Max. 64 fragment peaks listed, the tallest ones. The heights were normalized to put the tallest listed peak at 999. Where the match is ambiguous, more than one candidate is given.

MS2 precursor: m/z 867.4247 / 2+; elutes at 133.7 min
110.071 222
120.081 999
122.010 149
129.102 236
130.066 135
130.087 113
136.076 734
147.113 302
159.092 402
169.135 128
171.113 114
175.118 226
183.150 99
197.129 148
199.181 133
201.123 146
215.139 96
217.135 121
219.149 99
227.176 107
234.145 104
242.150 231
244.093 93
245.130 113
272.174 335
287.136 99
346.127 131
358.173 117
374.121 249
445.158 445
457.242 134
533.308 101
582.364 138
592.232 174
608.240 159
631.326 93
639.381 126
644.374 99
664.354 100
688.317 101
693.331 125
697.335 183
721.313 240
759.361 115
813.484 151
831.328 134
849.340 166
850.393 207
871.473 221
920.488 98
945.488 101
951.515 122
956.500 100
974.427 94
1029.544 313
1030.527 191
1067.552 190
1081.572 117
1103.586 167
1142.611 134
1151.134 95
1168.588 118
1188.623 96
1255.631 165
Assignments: [(147.113, "y1"), (871.473, "y7"), (1029.544, "y9"), (1142.611, "y10"), (374.121, "b3"), (445.158, "b4"), (592.232, "b5"), (129.102, "y1-H2O"), (130.087, "y1-NH3"), (346.127, "a3"), (120.081, "Imm-F"), (159.092, "Imm-W")]
Candidate: (-17.03)-QC(+45.99)LAFLGTPDVINWK
Conf.: strong
Alternative assignments: none
Mods: cyclisation to pyroglutamate on the N-terminus and methylthio (MMTS) blocking on C2 | Formula: C80H120N18O21S2 | Calculated monoisotopic mass: 1732.8317 Da | Error: +1.8 ppm | Intensity explained: 32% | From protein: Glycine N-acyltransferase-like protein (Glyatl1, B1H250) | Species: Rattus norvegicus | Measured neutral mass: 1732.835 Da | Order not fixed by the main ion series: Q1-L3, G7-T8, P9-W14

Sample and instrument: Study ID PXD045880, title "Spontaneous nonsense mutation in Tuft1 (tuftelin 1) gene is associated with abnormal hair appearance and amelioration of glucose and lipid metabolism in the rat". Organism: Rattus norvegicus. Liver powder solubilised in 1% SDS, reduced with TCEP, alkylated with MMTS, SP4 cleanup, Lys-C/trypsin digestion, C18 desalting; 50 cm C18 nanoLC, 120 min gradient, Orbitrap Exploris 480 DDA with FAIMS (-40/-60 V). Sample conditions: strain: BXH6 recombinant inbred; material: liver; genotype: Tuft1 nonsense mutant. Protein cleavage by trypsin. Which instrument and fragmentation? Orbitrap Exploris 480 and HCD.